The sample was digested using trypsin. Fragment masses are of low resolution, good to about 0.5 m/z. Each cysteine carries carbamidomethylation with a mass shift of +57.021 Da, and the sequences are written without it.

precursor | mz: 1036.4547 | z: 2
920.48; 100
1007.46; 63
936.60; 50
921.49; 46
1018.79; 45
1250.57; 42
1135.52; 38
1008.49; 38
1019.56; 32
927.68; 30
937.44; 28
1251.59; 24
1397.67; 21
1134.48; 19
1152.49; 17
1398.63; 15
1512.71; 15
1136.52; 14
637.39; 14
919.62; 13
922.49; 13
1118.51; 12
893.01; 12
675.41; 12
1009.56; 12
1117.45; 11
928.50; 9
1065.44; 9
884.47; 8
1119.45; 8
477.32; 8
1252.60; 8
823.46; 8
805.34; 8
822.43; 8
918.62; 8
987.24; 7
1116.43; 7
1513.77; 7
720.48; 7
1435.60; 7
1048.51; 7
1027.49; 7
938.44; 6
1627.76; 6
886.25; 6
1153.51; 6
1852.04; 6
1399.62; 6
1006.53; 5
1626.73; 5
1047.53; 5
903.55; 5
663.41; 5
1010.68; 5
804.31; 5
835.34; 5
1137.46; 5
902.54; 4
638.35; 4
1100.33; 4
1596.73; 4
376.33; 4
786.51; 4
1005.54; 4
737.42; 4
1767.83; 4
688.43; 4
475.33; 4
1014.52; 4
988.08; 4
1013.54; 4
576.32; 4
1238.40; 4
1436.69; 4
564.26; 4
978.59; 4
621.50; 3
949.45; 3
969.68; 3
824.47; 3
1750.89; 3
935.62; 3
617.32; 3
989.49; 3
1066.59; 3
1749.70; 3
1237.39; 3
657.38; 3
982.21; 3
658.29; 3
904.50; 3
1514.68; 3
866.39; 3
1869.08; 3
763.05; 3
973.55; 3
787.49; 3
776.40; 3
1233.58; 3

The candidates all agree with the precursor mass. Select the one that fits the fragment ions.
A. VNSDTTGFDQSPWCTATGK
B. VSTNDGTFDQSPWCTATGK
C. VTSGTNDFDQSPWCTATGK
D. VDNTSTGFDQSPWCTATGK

(C)

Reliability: very strong
Peaks accounted for:
| m/z | ion |
|---|---|
| 376.33 | y4 |
| 477.32 | y5 |
| 637.39 | y6 |
| 823.46 | y7 |
| 920.48 | y8 |
| 1007.46 | y9 |
| 1135.52 | y10 |
| 1250.57 | y11 |
| 1397.67 | y12 |
| 1512.71 | y13 |
| 1626.73 | y14 |
| 893.01 | y16++ |
| 936.60 | y17++ |
| 675.41 | b7 |
| 822.43 | b8 |
| 937.44 | b9 |
| 1065.44 | b10 |
| 1152.49 | b11 |
| 1435.60 | b13 |
| 902.54 | y8-H2O |
| 989.49 | y9-H2O |
| 1117.45 | y10-H2O |
| 1118.51 | y10-NH3 |
| 1233.58 | y11-NH3 |
| 927.68 | y17-H2O++ |
| 657.38 | b7-H2O |
| 804.31 | b8-H2O |
| 1047.53 | b10-H2O |
| 1048.51 | b10-NH3 |
| 1134.48 | b11-H2O |
| 1749.70 | b16-H2O |
| 1027.49 | p-H2O++ |
| 638.35 | y6 M+1 |
| 824.47 | y7 M+1 |
| 921.49 | y8 M+1 |
| 938.44 | b9 M+1 |
| 1008.49 | y9 M+1 |
| 1066.59 | b10 M+1 |
| 1119.45 | y10-NH3 M+1 |
| 1136.52 | y10 M+1 |
| 1153.51 | b11 M+1 |
| 1251.59 | y11 M+1 |
| 1398.63 | y12 M+1 |
| 1436.69 | b13 M+1 |
| 1513.77 | y13 M+1 |
| 1627.76 | y14 M+1 |